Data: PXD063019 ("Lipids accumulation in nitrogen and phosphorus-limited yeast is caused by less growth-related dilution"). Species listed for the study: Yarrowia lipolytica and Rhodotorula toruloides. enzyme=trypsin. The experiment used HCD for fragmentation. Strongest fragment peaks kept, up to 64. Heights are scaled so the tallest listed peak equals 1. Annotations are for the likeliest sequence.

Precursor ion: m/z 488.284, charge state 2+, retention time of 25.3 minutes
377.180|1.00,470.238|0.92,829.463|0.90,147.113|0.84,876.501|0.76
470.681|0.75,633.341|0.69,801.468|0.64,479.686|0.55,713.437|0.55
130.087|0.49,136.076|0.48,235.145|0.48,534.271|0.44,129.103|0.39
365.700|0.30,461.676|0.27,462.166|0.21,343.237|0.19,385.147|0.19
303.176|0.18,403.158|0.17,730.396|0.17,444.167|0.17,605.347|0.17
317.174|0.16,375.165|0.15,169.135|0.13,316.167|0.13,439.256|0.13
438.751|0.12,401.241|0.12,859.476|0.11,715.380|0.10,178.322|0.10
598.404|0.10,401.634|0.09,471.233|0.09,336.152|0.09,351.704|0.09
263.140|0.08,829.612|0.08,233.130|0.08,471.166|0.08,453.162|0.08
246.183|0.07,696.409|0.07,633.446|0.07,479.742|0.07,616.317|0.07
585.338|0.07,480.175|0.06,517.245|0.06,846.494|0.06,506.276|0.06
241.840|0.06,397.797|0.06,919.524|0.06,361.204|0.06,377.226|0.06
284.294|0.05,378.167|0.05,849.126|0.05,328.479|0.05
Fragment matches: 147.113 is y1 | 246.183 is y2 | 343.237 is y3 | 598.404 is y5 | 713.437 is y6 | 876.501 is y7 | 438.751 is y7++ | 263.140 is b2 | 378.167 is b3 | 534.271 is b4 | 633.341 is b5 | 317.174 is b5++ | 730.396 is b6 | 365.700 is b6++ | 829.463 is b7 | 129.103 is y1-H2O | 130.087 is y1-NH3 | 696.409 is y6-NH3 | 859.476 is y7-NH3 | 517.245 is b4-NH3 | 616.317 is b5-NH3 | 235.145 is a2 | 506.276 is a4 | 605.347 is a5 | 801.468 is a7 | 136.076 is imm. Y | 439.256 is y7++ iso1
Putative peptide: VYDRVPVK
Posterior probability: 0.99
Formula: C45H74N12O12; Intensity explained: 57%; Cleavages seen: 7 of 7; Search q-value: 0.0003; Measured neutral mass: 974.553 Da; Stretches of unproven order: none